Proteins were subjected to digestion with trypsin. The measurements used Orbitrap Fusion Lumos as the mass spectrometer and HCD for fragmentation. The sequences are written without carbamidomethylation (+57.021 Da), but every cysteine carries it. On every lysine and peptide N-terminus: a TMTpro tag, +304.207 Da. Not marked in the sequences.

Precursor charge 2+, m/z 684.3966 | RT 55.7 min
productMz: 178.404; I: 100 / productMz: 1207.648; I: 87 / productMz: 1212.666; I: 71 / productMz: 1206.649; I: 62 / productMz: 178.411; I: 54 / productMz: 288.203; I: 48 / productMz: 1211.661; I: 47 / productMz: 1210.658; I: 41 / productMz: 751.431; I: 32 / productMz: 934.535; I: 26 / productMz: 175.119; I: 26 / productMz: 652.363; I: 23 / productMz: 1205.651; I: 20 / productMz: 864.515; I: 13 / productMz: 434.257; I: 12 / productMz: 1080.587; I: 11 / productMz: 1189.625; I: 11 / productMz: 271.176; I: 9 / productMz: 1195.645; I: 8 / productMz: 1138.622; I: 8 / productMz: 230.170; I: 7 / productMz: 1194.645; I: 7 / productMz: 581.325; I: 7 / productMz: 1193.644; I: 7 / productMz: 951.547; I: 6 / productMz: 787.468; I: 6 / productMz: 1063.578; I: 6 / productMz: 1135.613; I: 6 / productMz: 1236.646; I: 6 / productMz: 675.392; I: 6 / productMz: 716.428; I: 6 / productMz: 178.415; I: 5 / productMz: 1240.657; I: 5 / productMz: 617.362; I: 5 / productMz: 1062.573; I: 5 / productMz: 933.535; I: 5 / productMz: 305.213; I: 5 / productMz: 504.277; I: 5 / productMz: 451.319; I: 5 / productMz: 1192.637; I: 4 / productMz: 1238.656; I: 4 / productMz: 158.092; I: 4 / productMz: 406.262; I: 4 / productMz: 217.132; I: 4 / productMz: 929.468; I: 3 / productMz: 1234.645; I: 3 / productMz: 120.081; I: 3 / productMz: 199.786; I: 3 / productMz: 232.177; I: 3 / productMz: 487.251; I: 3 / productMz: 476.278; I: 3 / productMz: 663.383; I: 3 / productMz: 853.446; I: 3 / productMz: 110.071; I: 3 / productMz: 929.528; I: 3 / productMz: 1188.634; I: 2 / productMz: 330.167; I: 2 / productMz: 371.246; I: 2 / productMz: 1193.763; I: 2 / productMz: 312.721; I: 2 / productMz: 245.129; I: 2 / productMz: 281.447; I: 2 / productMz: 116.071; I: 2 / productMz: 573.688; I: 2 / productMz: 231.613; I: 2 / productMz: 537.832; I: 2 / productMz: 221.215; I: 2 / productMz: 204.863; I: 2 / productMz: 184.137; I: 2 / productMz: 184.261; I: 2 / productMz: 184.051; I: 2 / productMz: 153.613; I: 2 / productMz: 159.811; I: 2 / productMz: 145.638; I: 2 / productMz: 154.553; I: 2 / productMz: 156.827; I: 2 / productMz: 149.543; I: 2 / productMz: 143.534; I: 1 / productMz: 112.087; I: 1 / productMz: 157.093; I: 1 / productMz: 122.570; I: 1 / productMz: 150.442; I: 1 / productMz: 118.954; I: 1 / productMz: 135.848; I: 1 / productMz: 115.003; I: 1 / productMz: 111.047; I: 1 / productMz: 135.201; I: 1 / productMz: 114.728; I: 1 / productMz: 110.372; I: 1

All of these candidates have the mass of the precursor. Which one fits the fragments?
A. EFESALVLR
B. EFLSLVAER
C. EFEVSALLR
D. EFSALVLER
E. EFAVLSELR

Result: E, EFAVLSELR. The b and y ions that match come to 7 for A, 5 for B, 7 for C, 6 for D and 14 for E.

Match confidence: confident, 99%
Fragment assignments:
  288.203 y2
  751.431 b4
  934.535 y8
  175.119 y1
  652.363 b3
  864.515 b5
  434.257 b1
  1080.587 b7
  271.176 y2-NH3
  581.325 b2
  951.547 b6
  787.468 y7
  1063.578 b7-H2O isotope
  675.392 prec-H2O++
  716.428 y6
  617.362 y5
  1062.573 b7-H2O
  933.535 b6-H2O
  305.213 whole tag
  504.277 y4
  158.092 y1-NH3
  406.262 a1
  120.081 imm. F
  487.251 y4-NH3
  330.167 int. LSE
  112.087 imm. R-NH3